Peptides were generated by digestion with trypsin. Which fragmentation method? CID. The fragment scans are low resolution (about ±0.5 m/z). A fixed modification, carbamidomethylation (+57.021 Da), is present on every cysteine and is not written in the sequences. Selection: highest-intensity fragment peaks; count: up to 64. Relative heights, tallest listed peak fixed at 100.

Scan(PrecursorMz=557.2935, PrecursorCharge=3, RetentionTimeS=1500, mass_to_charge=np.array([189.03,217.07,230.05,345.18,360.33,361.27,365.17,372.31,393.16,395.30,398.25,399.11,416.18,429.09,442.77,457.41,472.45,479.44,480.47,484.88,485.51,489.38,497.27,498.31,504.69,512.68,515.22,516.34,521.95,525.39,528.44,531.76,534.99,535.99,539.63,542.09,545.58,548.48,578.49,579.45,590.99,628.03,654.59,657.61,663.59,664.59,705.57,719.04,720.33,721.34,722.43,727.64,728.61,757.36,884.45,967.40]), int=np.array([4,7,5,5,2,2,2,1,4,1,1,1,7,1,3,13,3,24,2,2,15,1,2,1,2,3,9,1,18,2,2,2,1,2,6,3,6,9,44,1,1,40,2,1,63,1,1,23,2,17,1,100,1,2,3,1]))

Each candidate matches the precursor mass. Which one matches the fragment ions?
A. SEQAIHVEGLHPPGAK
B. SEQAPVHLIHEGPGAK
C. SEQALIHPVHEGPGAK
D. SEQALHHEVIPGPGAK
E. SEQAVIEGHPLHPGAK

Result: E, SEQAVIEGHPLHPGAK.

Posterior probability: 99%
Labelled peaks: a2 (189.03); b2 (217.07); b3 (345.18); b4 (416.18); y9²⁺ (457.41); y14³⁺ (485.51); b5-H2O (497.27); b5 (515.22); b5+i (516.34); y10²⁺ (521.95); y11²⁺ (578.49); y12²⁺ (628.03); y13²⁺ (663.59); y14²⁺ (727.64)